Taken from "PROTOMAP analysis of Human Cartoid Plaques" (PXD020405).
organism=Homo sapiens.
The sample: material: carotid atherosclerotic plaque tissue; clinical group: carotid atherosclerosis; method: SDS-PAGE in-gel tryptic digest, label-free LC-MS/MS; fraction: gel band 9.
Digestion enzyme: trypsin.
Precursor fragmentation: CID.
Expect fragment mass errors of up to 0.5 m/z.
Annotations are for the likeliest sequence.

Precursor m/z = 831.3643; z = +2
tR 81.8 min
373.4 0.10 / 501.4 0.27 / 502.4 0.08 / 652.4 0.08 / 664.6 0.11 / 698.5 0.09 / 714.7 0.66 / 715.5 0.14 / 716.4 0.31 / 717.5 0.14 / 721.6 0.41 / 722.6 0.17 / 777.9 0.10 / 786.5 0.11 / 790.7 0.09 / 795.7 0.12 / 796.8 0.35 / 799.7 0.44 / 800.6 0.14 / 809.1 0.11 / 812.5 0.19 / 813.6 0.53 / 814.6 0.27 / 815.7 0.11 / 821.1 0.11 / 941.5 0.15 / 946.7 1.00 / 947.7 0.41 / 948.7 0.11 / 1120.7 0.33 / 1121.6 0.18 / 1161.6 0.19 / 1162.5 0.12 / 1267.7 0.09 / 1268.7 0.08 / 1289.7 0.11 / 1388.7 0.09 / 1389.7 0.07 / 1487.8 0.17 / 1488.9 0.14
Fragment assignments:
y3 +VVR	373.4
y4 +Q	501.4
y5 +Y	664.6
y6 +G	721.6
y8 +PQ	946.7
y9 +C(pam)	1120.7
y10 +M(ox)	1267.7
y11++ +C(cam)	714.7
b5	716.4
b6 +P	813.6
b7 +Q	941.5
b9 +GY	1161.6
b10 +Q	1289.7
b11 +V	1388.7
b12 +V	1487.8
b5-H2O	698.5
y4 iso1	502.4
b5 iso1	717.5
y6 iso1	722.6
b6 iso1	814.6
y8 iso1	947.7
y9 iso1	1121.6
b9 iso1	1162.5
y10 iso1	1268.7
b11 iso1	1389.7
b12 iso1	1488.9
Interpretation: FSC(cam)M(ox)C(pam)PQGYQVVR - fairly high, 90%
Mods: carbamidomethylation on C3, oxidation on M4 and propionamide on C5
Molecular formula: C70H108N20O21S3
Calculated mass: 1660.7160 Da
Mass error: -1.2 ppm
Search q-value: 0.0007
Source protein: EGF-containing fibulin-like extracellular matrix protein 1 (EFEMP1, Q12805)
Residues: 316-328
Observed mass: 1660.714 Da